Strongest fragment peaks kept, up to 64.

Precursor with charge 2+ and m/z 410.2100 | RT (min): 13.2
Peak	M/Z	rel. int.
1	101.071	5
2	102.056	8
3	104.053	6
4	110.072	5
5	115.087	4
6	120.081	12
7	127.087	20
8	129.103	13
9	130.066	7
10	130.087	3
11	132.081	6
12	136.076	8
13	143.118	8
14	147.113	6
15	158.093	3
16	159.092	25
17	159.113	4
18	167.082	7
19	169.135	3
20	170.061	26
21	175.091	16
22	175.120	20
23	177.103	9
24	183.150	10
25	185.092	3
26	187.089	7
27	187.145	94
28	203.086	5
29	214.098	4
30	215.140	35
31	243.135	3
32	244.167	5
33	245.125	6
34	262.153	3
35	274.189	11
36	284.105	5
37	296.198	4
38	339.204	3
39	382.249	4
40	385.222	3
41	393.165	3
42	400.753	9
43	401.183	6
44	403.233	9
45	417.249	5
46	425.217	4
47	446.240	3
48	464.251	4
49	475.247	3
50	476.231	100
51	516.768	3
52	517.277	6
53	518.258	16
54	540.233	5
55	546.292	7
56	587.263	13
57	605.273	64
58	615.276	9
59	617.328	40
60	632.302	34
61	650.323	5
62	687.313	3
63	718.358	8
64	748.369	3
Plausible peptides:
1) AMAELER (prob. 0.90)
Share of listed intensity explained: 14%
Taxon: Nitratidesulfovibrio vulgaris
Precursor neutral mass: 818.405 Da
Explained peaks: imm(E) 102.056, imm(M) 104.053, y1-NH3 158.093, a2 175.091, y1 175.120, b2 203.086, y3 417.249, y4 546.292, y5 617.328, y6 748.369

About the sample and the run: Species listed for the study: Nitratidesulfovibrio vulgaris str. Hildenborough and Methanococcus maripaludis S2. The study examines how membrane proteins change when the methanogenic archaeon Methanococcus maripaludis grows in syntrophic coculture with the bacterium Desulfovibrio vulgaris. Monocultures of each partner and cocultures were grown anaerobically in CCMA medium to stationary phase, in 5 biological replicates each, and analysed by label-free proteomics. Digestion of the proteins employed trypsin. Spectra were recorded on Orbitrap Exploris 480 using HCD fragmentation.